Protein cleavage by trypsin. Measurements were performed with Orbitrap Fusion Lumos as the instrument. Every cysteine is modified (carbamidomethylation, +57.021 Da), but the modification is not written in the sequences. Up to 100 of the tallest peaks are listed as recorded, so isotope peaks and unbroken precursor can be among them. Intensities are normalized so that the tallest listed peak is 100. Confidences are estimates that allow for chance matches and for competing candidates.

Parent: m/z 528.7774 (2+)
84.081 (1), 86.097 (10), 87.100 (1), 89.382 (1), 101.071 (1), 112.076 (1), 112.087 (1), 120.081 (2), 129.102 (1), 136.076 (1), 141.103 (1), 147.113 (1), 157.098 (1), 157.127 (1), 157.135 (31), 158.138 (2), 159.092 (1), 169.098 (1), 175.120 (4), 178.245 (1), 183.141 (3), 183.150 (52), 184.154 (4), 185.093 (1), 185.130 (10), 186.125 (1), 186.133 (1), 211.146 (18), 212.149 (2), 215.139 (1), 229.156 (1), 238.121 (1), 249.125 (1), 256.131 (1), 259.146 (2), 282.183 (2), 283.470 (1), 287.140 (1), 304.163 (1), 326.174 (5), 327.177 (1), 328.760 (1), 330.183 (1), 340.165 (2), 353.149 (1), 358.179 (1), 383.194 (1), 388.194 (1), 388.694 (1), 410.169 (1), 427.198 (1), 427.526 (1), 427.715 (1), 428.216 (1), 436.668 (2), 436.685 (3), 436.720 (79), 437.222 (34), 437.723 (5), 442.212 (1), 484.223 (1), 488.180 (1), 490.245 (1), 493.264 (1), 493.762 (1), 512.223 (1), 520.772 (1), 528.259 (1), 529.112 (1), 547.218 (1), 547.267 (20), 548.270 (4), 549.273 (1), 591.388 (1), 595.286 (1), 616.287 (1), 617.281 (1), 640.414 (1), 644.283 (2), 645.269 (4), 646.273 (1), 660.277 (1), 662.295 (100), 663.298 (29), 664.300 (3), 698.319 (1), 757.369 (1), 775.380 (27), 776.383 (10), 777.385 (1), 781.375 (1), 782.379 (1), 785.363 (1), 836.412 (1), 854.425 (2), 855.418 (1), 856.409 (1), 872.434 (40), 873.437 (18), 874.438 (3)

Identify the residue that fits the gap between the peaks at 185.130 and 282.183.
It works out to 97.053, which fits proline (P) (residue mass 97.053).

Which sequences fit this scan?
ALPIN[Deamidated]GWER (confident)

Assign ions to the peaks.
86.097	imm L/I
87.100	imm L/I isotope
112.087	imm R-NH3
157.135	a2
158.138	a2 isotope
159.092	imm W
175.120	y1
183.150	internal-LP-CO
184.154	internal-LP-CO isotope
185.130	b2
186.133	b2 isotope
211.146	internal-LP
212.149	internal-LP isotope
282.183	b3
287.140	y2-NH3
304.163	y2
326.174	internal-PIN[Deamidated]
327.177	internal-PIN[Deamidated] isotope
383.194	internal-PIN[Deamidated]G
388.194	y6^2
388.694	y6^2 isotope
427.715	y7-H2O^2
428.216	y7-H2O^2 isotope
436.720	y7^2
437.222	y7^2 isotope
437.723	y7^2 2nd isotope
488.180	internal-N[Deamidated]GWE
490.245	y3
493.264	y8^2
493.762	y8^2 isotope
547.267	y4
548.270	y4 isotope
549.273	y4 2nd isotope
644.283	y5-H2O
645.269	y5-NH3
646.273	y5-NH3 isotope
662.295	y5
663.298	y5 isotope
664.300	y5 2nd isotope
698.319	internal-PIN[Deamidated]GWE
757.369	y6-H2O
775.380	y6
776.383	y6 isotope
777.385	y6 2nd isotope
854.425	y7-H2O
872.434	y7
873.437	y7 isotope
874.438	y7 2nd isotope

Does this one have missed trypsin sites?
Zero.

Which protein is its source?
Gliding motility protein GldH (CTM50_11485, A0A2D3NE03), residues 35 to 43 (shared; other genes: 9).